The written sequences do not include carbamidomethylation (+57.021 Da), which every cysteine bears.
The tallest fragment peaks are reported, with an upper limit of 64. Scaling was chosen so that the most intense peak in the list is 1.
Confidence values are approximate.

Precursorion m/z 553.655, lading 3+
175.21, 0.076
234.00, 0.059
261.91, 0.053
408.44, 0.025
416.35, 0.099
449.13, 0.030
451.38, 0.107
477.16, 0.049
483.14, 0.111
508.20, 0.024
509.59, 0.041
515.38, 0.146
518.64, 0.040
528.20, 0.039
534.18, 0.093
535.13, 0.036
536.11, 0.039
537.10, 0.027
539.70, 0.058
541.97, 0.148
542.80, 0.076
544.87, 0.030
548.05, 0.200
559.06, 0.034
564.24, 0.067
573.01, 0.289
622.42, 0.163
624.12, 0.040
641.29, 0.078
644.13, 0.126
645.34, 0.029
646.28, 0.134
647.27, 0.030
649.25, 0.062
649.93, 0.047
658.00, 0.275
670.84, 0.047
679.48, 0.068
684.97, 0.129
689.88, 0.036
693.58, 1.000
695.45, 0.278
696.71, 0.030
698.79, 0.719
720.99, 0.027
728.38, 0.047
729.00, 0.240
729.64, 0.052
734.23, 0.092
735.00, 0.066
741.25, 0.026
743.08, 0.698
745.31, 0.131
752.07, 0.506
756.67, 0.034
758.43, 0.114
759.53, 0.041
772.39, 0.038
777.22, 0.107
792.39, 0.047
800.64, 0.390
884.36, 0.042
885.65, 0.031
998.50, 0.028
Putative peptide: RLAAAYVRNEVAAVR [0.99]
Calculated monoisotopic mass: 1657.9376 Da
Share of listed intensity explained: 55%
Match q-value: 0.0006
From protein: Large ribosomal subunit protein bL17 (rplQ, A0A2T5IP66)
Position in protein: 60-74
Observed mass: 1657.943 Da
Peak labels: 175.21 is y1; 416.35 is y4; 451.38 is b8++; 483.14 is b5; 508.20 is b9++; 515.38 is y5; 573.01 is b10++; 622.42 is b11++; 644.13 is y6; 646.28 is b6; 647.27 is b6 isotope; 658.00 is b12++; 693.58 is b13++; 695.45 is y13++; 734.23 is b14-H2O++ or b14-NH3++; 743.08 is b14++; 745.31 is b7; 752.07 is y14++; 758.43 is y7; 759.53 is y7 isotope

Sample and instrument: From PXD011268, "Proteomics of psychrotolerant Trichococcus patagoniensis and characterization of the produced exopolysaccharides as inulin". Sample: Trichococcus patagoniensis. Experimental condition: strain: DSM 18806T; material: cells; treatment: growth at 0 °C; extract: French press lysate, in-gel tryptic digest; fraction: gel slice d. Proteins were cut into peptides with trypsin. The peptide ions were fragmented by CID; the mass spectrometer was LTQ Orbitrap. Fragment tolerance: 0.5 m/z.